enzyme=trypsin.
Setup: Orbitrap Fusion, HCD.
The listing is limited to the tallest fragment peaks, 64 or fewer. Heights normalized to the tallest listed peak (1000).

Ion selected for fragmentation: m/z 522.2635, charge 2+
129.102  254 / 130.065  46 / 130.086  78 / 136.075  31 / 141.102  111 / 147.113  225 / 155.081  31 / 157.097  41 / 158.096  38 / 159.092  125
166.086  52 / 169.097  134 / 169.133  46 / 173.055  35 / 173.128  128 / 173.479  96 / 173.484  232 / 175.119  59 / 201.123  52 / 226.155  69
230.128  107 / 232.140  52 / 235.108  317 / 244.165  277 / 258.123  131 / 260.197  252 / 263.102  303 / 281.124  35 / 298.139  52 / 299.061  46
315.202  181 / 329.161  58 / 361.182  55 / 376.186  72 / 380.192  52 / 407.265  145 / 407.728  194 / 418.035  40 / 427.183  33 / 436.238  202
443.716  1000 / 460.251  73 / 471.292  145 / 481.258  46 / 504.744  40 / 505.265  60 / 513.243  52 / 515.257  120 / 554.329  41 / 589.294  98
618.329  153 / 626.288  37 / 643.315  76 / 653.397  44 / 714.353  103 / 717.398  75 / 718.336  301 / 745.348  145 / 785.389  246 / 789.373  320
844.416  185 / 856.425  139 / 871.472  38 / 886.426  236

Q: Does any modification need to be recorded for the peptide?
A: Yes (oxidation on M6).

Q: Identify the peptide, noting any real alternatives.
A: GDGPVM[+15.9949]GVAPK
Certainty: very high, 99%

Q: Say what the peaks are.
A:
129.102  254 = y1-H2O / 130.065  46 = ? / 130.086  78 = y1-NH3 / 136.075  31 = ? / 141.102  111 = ? / 147.113  225 = y1 / 155.081  31 = ? / 157.097  41 = ? / 158.096  38 = ? / 159.092  125 = ?
166.086  52 = ? / 169.097  134 = ? / 169.133  46 = ? / 173.055  35 = b2 / 173.128  128 = ? / 173.479  96 = ? / 173.484  232 = ? / 175.119  59 = ? / 201.123  52 = ? / 226.155  69 = y2-H2O
230.128  107 = ? / 232.140  52 = ? / 235.108  317 = ? / 244.165  277 = y2 / 258.123  131 = ? / 260.197  252 = ? / 263.102  303 = ? / 281.124  35 = ? / 298.139  52 = ? / 299.061  46 = ?
315.202  181 = y3 / 329.161  58 = ? / 361.182  55 = ? / 376.186  72 = ? / 380.192  52 = ? / 407.265  145 = ? / 407.728  194 = y8++ / 418.035  40 = ? / 427.183  33 = ? / 436.238  202 = y9++
443.716  1000 = ? / 460.251  73 = ? / 471.292  145 = y5 / 481.258  46 = ? / 504.744  40 = ? / 505.265  60 = ? / 513.243  52 = ? / 515.257  120 = ? / 554.329  41 = y6-CH4SO / 589.294  98 = ?
618.329  153 = y6 / 626.288  37 = ? / 643.315  76 = ? / 653.397  44 = y7-CH4SO / 714.353  103 = ? / 717.398  75 = y7 / 718.336  301 = ? / 745.348  145 = ? / 785.389  246 = ? / 789.373  320 = ?
844.416  185 = ? / 856.425  139 = ? / 871.472  38 = y9 / 886.426  236 = ?

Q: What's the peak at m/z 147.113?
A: Ion y1 is the peak at m/z 147.113: the last residue (K), charge 1+.

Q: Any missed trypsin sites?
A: None were missed.

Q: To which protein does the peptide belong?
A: RRM domain-containing protein (CHLRE_03g177200v5, A0A2K3DXG9), residues 95 to 105 (shared; other genes: 1).